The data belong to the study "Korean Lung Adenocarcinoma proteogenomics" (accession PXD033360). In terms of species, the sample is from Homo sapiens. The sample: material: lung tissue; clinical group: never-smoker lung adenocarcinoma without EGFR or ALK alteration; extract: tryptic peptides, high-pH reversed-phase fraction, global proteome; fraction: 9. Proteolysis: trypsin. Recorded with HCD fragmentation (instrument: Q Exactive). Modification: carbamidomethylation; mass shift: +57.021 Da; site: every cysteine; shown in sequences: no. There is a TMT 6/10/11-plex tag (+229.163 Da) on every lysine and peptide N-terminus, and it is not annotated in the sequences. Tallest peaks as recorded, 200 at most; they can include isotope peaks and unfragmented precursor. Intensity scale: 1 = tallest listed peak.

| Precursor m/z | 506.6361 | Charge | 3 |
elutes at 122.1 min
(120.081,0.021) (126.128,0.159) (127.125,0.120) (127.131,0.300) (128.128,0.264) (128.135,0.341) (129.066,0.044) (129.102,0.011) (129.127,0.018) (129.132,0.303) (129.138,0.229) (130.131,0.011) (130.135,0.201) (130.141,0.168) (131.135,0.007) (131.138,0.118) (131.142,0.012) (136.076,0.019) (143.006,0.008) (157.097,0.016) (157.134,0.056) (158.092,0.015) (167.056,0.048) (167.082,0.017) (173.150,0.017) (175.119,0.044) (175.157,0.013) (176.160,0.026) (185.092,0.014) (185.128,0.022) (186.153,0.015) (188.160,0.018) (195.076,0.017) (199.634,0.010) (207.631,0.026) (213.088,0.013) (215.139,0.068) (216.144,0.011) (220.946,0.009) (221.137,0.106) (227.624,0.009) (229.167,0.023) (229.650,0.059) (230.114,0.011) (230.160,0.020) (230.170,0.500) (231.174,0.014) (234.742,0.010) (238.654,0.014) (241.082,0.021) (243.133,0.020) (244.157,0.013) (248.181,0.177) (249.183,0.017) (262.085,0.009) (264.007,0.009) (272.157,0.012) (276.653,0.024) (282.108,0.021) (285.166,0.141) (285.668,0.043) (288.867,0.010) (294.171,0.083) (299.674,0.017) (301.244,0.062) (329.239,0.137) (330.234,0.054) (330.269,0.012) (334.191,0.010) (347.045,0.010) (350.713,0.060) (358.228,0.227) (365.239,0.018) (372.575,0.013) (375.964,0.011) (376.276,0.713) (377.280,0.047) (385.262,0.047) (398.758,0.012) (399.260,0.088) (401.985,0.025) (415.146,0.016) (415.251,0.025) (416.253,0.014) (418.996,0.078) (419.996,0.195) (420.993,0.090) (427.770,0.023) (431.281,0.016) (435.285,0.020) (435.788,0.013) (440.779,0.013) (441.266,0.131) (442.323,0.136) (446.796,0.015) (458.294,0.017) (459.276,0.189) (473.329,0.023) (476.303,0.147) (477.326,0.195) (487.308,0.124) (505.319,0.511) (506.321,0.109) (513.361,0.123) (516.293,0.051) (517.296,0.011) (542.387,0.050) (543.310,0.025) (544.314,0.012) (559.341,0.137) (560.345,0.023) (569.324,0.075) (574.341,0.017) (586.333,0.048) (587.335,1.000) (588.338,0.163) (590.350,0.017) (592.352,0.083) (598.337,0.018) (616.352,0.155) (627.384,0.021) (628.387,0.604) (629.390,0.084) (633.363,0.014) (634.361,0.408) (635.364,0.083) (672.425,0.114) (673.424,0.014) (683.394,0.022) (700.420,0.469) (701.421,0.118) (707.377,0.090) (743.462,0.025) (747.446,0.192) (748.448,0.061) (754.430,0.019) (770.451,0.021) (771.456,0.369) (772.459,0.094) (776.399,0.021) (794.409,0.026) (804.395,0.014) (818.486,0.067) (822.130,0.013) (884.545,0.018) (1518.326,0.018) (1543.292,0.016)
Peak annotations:
y1 +K	376.28
y3 +EE	634.36
y4 +L	747.45
y5 +A	818.49
b1 +Q	358.23
b2 +T	459.28
b3 +Q	587.34
b4 +L	700.42
b5 +A	771.46
b6 +L	884.55
y2-18	487.31
y2-18^2+	244.16
y3-18	616.35
b2-18	441.27
b3-18	569.32
b4-17	683.39
b5-17	754.43
a1	330.23
a2	431.28
a3	559.34
a4	672.43
a5	743.46
int(LA-28)	157.13
int(LA)	185.13
int(LE-28)	215.14
int(TQ)	230.11
int(LE)	243.13
whole tag	230.17
tag reporter	126.13
tag reporter	127.13
tag reporter	127.13
tag reporter	128.13
tag reporter	128.14
tag reporter	129.13
tag reporter	129.13
tag reporter	129.14
tag reporter	130.13
tag reporter	130.14
tag reporter	130.14
tag reporter	131.14
tag reporter	131.14
tag reporter	131.14
int(LE-28) isotope	216.14
whole tag isotope	231.17
y1 isotope	377.28
a3 isotope	560.35
b3 isotope	588.34
y3 isotope	635.36
a4 isotope	673.42
b4 isotope	701.42
y4 isotope	748.45
b5 isotope	772.46
Peptide matches: {"QTQLALEEK": "confident, 99%"}
PTMs: only the fixed ones | Elemental formula: C61[13C]8H118N14[15N]2O21 | Error: -0.1 ppm | Cleavages seen: 7 of 8 | Species: Homo sapiens | Order not fixed by the main ion series: none